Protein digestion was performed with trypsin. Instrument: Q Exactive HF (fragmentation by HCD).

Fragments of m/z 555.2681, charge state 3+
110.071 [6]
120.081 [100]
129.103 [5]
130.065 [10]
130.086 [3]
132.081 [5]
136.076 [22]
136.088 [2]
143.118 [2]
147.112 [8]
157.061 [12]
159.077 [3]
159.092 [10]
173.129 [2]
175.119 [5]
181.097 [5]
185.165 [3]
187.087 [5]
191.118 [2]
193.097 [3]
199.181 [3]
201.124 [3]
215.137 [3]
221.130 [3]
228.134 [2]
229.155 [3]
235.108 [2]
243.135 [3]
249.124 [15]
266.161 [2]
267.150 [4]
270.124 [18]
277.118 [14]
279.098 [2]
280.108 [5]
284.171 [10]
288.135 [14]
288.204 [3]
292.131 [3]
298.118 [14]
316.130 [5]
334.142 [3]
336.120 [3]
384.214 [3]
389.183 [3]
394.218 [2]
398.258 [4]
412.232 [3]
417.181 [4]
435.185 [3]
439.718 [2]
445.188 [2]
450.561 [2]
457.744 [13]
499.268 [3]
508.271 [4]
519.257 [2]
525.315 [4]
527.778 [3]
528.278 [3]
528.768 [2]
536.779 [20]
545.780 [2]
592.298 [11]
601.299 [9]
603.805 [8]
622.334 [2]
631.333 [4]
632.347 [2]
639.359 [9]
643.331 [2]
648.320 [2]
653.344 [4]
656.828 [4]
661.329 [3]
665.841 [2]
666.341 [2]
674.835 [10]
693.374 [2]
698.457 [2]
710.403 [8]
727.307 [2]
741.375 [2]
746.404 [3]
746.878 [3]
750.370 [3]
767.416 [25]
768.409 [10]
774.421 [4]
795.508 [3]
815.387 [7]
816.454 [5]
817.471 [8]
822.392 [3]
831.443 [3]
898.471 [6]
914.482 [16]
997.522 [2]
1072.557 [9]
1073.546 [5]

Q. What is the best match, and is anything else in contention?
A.
1) EWFEGTFGANLQHK, probability 99%

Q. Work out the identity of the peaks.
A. {"imm. F": 120.081, "y7": 767.416, "y10^2": 536.779, "y8": 914.482, "internal-TF": 249.124, "a2": 288.135, "b2-H2O": 298.118, "internal-FE": 277.118, "y8^2": 457.744, "y11-H2O^2": 592.298, "y12^2": 674.835, "imm. W": 159.092, "y2": 284.171, "y10": 1072.557, "y11^2": 601.299, "y5": 639.359, "y1": 147.112, "y6": 710.403, "imm. H": 110.071, "y1-H2O": 129.103, "b2": 316.130, "y4": 525.315, "y2-NH3": 267.150, "y9^2": 508.271, "internal-FEGT": 435.185, "internal-FEG": 334.142, "internal-TF-CO": 221.130, "y7^2": 384.214, "y1-NH3": 130.086, "y9-H2O^2": 499.268, "y10-H2O^2 iso1": 528.278, "y3": 412.232, "y10-H2O^2": 527.778, "internal-GT": 159.077, "y5-NH3": 622.334, "y3-H2O": 394.218, "y2-H2O": 266.161, "b3-H2O": 445.188, "y9-H2O": 997.522, "y12-H2O^2 iso1": 666.341, "y6-NH3": 693.374, "internal-NL": 228.134, "y12-H2O^2": 665.841}

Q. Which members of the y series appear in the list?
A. y1, y2, y3, y4, y5, y6, y7, y8, y9, y10, y11 and y12.

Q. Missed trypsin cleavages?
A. It has none.

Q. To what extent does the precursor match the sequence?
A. The error is +2.1 ppm, given a calculated m/z of 555.2670.

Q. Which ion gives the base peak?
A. mz=120.081; ion=imm. F; description=the immonium ion of phenylalanine